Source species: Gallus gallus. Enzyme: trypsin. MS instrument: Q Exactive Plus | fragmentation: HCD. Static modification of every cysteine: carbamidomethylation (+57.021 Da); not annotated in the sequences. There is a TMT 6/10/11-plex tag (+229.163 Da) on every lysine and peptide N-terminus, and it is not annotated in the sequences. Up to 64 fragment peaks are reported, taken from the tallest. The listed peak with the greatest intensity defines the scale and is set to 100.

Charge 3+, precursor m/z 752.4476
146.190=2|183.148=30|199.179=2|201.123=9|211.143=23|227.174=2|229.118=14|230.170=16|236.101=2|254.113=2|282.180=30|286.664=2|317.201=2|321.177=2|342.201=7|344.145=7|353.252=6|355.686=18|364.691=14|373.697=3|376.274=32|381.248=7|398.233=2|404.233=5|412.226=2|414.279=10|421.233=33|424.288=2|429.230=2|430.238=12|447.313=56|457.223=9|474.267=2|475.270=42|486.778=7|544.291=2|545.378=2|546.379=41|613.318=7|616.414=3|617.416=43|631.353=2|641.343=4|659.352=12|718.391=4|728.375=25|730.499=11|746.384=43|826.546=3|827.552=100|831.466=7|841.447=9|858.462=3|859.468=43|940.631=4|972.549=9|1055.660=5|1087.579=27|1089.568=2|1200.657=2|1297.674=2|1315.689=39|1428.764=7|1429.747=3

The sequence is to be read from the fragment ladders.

The 3+ precursor ion, m/z 752.4476, has neutral mass 2254.321 Da.

Take water plus a proton (19.018) as the start and read the y series from the C-terminus:
y1 376.274: +357.256 = K(+229.16)
y2 447.313: +71.039 = A
y3 546.379: +99.066 = V
y4 617.416: +71.037 = A
y5 730.499: +113.083 = L/I
y6 827.552: +97.053 = P
y7 940.631: +113.079 = L/I
y8 1055.660: +115.029 = D
Between the last y ion and the whole peptide (MH+): 1199.67 = residues not identified by this step

b ladder from the N-terminus, baseline proton = 1.007:
b1 317.201: +316.194 = S with the terminal +229.16
b2 404.233: +87.032 = S
b3 475.270: +71.037 = A
b5 659.352: +184.082 = a gap, perhaps P + S
b6 746.384: +87.032 = S
b7 859.468: +113.084 = L/I
b8 972.549: +113.081 = L/I
b9 1087.579: +115.030 = D
b10 1200.657: +113.078 = L/I
b11 1315.689: +115.032 = D
b12 1428.764: +113.075 = L/I

From these steps alone: SSA{184.082}SLLDLDLPLAVAK. L = Leu or Ile.

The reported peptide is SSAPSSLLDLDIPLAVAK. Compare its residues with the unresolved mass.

The gap of 184.082 is PS, calculated 184.085.
Peptide mass: 2254.319 Da (calculated).

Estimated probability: 99%
Fragment ions: 183.15 (internal IP-CO); 199.18 (internal LL-CO); 201.12 (internal SL); 211.14 (internal IP); 227.17 (internal LL); 229.12 (internal LD); 230.17 (whole tag); 282.18 (internal PLA); 317.20 (b1); 342.20 (internal LLD); 344.15 (internal DLD); 376.27 (y1); 381.25 (internal PLAV); 404.23 (b2); 414.28 (y6++); 429.23 (internal SLLD); 447.31 (y2); 475.27 (b3); 546.38 (y3); 613.32 (internal PSSLLD); 617.42 (y4); 641.34 (b5-H2O); 659.35 (b5); 718.39 (a6); 728.38 (b6-H2O); 730.50 (y5); 746.38 (b6); 827.55 (y6); 859.47 (b7); 940.63 (y7); 972.55 (b8); 1055.66 (y8); 1087.58 (b9); 1200.66 (b10); 1297.67 (b11-H2O); 1315.69 (b11); 1428.76 (b12)